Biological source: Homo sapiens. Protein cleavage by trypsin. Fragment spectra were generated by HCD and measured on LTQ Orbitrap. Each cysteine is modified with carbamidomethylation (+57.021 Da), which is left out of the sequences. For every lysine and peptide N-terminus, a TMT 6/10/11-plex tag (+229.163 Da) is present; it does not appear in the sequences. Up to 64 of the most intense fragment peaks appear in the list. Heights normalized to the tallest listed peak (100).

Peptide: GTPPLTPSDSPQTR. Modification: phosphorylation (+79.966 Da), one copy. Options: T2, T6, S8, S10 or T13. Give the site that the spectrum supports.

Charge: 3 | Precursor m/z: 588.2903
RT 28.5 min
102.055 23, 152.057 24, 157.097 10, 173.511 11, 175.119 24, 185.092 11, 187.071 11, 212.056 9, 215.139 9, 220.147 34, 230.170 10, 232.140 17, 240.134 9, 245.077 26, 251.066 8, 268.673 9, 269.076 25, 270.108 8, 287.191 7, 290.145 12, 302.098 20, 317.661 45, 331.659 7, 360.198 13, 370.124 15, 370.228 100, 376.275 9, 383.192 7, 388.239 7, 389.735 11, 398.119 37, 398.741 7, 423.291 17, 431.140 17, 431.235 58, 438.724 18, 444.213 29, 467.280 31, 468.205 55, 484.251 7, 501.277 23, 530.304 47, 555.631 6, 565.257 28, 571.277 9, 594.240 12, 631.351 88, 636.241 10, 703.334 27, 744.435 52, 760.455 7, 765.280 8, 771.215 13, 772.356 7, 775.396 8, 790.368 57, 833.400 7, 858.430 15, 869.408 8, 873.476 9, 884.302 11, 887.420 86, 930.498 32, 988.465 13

The modification is on T2: GT[Phospho]PPLTPSDSPQTR. b(2) at 468.205, b(3) at 565.257 and y(9) at 988.465 will fit T2 but will not fit T6. A fit to b(2) at 468.205, y(7) at 790.368 and y(8) at 887.420 is obtained with T2 and not with S8. b(2) at 468.205, y(7) at 790.368 and y(8) at 887.420 will fit T2 but will not fit S10.

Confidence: very strong, 99%
Fragment matches:
b(2)-H3PO4: 370.228
y(8): 887.420
y(7): 790.368
b(2): 468.205
b(3)-H3PO4: 467.280
y(8)^2: 444.213
b(3): 565.257
y(6): 703.334
y(1): 175.119
y(4): 501.277
b(6)-H2O: 858.430
y(9): 988.465
whole tag: 230.170
y(5)-NH3: 571.277
b(5): 775.396
y(8)-H2O: 869.408
y(7)-H2O: 772.356
y(4)-NH3: 484.251
b(1): 287.191
parent-H3PO4^3: 555.631